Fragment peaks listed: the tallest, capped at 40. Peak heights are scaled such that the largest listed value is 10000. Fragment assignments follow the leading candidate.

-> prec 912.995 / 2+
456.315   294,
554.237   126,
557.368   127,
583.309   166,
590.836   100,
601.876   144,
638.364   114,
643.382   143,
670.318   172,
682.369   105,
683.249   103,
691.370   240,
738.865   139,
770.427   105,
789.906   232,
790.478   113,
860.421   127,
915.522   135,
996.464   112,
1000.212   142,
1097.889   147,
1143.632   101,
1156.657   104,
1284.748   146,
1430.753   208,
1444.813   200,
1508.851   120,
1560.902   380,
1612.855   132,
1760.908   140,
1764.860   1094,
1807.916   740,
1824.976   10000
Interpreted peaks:
- 456.32: y4
- 557.37: y5
- 1156.66: y10
- 1284.75: y11
- 1824.98: prec
Suggested sequence: TYFEKTQEQLTPLVK [probable, 90%]
Mods: none; Elemental formula: C84H133N19O26; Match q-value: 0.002; Stretches of unproven order: T1-E4, T6-L10, P12-K15

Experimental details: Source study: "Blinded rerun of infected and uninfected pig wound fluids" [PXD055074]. The sample comes from Sus scrofa domesticus. Recorded for this sample: material: wound fluid from dressing; time: 24 hours post infection (day 1); extract: endogenous peptides (30 kDa filtrate). The digestion used trypsin. MS/MS acquired on timsTOF HT.